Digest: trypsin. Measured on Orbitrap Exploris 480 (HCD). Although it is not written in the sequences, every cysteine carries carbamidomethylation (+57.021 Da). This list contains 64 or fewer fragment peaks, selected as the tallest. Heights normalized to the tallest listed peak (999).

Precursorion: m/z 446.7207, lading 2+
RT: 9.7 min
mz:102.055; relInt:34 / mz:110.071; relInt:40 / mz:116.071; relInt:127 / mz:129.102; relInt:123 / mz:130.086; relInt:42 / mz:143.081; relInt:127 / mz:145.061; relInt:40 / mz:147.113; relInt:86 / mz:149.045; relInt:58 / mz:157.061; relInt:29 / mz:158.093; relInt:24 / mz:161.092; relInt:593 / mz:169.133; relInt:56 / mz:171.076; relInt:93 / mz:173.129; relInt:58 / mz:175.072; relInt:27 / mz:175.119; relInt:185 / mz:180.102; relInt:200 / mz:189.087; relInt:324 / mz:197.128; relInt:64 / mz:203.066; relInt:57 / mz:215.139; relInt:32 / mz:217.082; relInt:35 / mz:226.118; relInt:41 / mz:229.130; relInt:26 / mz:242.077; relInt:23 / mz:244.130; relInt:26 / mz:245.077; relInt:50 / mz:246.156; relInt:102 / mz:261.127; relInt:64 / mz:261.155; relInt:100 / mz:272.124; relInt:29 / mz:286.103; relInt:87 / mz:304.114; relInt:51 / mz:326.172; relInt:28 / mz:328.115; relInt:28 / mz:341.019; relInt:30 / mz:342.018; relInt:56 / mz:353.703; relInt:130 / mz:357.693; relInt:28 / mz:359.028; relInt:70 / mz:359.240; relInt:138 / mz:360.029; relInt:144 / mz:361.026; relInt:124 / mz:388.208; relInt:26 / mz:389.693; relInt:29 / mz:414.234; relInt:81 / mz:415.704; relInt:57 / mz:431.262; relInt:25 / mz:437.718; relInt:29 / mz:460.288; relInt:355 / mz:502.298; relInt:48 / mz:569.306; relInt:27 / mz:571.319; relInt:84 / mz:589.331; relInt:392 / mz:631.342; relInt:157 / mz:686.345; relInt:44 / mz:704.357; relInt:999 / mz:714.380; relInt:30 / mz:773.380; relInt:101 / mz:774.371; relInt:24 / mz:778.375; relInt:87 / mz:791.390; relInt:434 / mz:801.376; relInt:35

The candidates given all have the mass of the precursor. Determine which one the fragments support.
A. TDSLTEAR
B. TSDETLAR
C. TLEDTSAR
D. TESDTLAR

Result: B, TSDETLAR.

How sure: 99%
Interpreted peaks: imm(E) (102.055) | y1-NH3 (158.093) | a2 (161.092) | b2-H2O (171.076) | internal-SD-CO (175.072) | y1 (175.119) | b2 (189.087) | internal-TL-H2O (197.128) | internal-SD (203.066) | internal-TL (215.139) | internal-DE-CO (217.082) | y2-NH3 (229.130) | internal-DE (245.077) | y2 (246.156) | b3-H2O (286.103) | b3 (304.114) | y3 (359.240) | parent-H2O^2 (437.718) | y4 (460.288) | y5-H2O (571.319) | y5 (589.331) | y6-H2O (686.345) | y6 (704.357) | y7-H2O (773.380) | y7 (791.390)
Probable co-eluting peptide: LM(+15.99)EAAVNK (2+, m/z 446.23): y1 (147.113) | b2 (261.127) | y2 (261.155) | y4 (431.262) | y5 (502.298) | y6 (631.342) | y7 (778.375)